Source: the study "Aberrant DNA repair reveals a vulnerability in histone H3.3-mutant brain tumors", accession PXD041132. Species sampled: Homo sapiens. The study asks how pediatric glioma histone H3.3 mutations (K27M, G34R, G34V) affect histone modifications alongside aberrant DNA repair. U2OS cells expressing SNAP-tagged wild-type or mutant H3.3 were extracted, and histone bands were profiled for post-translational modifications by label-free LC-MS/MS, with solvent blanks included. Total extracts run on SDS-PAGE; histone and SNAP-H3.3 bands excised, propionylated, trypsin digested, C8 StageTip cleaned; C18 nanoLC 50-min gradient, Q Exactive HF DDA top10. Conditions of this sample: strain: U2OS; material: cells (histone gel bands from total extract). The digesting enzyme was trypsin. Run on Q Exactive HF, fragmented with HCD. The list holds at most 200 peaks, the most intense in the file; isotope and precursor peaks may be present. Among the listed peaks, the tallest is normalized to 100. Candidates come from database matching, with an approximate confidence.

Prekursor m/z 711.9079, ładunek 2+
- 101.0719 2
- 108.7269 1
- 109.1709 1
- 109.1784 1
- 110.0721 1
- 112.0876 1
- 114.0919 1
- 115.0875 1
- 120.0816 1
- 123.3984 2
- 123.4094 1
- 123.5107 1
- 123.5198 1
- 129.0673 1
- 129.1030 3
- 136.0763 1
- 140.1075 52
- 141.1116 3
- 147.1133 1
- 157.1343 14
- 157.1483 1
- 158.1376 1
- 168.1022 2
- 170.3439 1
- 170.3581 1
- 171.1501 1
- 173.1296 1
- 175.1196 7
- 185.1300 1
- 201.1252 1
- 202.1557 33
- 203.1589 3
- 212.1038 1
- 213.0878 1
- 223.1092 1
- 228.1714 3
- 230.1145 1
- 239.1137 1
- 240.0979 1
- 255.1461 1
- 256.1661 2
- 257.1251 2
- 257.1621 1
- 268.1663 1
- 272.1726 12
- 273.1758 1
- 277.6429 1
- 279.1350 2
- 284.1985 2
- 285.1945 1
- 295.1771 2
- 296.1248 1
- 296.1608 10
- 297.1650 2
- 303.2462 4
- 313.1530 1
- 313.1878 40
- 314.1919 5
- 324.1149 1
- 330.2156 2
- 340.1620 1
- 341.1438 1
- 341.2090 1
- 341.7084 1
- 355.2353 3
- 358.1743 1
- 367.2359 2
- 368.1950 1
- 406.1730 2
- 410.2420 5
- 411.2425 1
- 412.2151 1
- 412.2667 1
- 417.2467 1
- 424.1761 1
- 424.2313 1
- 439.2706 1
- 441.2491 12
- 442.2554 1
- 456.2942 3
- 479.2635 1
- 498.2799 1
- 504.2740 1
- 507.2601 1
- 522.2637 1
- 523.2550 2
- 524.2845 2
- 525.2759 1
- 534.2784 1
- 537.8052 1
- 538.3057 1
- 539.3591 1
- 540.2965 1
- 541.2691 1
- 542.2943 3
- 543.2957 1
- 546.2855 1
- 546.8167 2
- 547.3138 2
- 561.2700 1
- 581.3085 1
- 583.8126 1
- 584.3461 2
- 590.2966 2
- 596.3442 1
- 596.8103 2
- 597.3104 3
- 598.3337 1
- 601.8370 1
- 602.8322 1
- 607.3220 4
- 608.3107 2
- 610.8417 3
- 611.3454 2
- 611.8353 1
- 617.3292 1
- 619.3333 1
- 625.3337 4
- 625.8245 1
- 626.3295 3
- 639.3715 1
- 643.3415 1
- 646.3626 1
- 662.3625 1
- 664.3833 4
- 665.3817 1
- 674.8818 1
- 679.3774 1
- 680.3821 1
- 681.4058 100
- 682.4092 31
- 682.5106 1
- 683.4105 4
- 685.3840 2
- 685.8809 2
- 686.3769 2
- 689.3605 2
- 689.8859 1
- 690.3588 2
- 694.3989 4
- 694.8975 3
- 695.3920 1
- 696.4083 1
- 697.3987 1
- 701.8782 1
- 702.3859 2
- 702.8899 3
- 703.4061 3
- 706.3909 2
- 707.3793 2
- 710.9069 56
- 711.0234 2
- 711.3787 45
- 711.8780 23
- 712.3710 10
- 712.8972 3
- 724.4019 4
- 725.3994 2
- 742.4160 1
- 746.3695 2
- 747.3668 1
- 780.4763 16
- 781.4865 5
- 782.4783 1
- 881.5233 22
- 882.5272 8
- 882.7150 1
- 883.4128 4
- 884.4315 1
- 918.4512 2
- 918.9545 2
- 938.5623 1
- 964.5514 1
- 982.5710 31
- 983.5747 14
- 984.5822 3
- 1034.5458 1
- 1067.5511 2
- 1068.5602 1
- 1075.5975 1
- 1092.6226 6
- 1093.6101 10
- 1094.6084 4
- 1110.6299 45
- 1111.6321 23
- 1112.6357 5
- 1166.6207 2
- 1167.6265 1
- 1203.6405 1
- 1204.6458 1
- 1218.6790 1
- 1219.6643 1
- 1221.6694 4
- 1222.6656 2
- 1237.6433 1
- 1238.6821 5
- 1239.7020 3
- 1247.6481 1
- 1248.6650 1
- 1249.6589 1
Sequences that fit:
#1 K[Propionyl]QQTTVPQK[Propionyl]PR	90%
Mods: propionylation on K1 and propionylation on K9 | Molecular formula: C62H107N19O19 | Source protein: Polymerase delta-interacting protein 3 (POLDIP3, Q9BY77) | Residues: 102-112 | Order not fixed by the main ion series: P7-Q8
Peak assignments: y5 681.4058, y9 1110.6299, b2 313.1878, y8 982.5710, y5 13C 682.4092, y9 13C 1111.6321, y7 881.5233, y6 780.4763, a1 157.1343, y8 13C 983.5747, y2 272.1726, b3 441.2491, y9-NH3 1093.6101, b2-NH3 296.1608, y7 13C 882.5272, y1 175.1196, y9-H2O 1092.6226, y9 13C2 1112.6357, y6 13C 781.4865, b2 13C 314.1919, internal PQK[Propionyl] 410.2420, y10 1238.6821, b5-H2O 625.3337, y9-NH3 13C 1094.6084, b6-H2O 724.4019, y5-NH3 664.3833, y5 13C2 683.4105, y10-NH3 1221.6694, y10-H2O++ 610.8417, y3 456.2942, b4 542.2943, y8 13C2 984.5822, b2-H2O 295.1771, internal QQ 257.1251, y10-H2O++ 13C 611.3454, b6-H2O 13C 725.3994, y10-NH3 13C 1222.6656, immonium Q 101.0719, b4-H2O 524.2845, y9-H2O++ 546.8167, b2-NH3 13C 297.1650, y9-H2O++ 13C 547.3138, y5-NH3 13C 665.3817, y5++ 341.2090, b6 742.4160, internal QT 230.1145, a1 13C 158.1376, internal QT-H2O 212.1038, b3 13C 442.2554, internal QQT-H2O 340.1620, immonium R-NH3 112.0876, b4 13C 543.2957, y8-H2O 964.5514, y2 13C 273.1758, internal QQT 358.1743, y5++ 13C 341.7084, y3-NH3 439.2706, b5 643.3415, y2-NH3 255.1461, internal PQK[Propionyl] 13C 411.2425, internal TV-CO 173.1296, a2 285.1945, internal TV 201.1252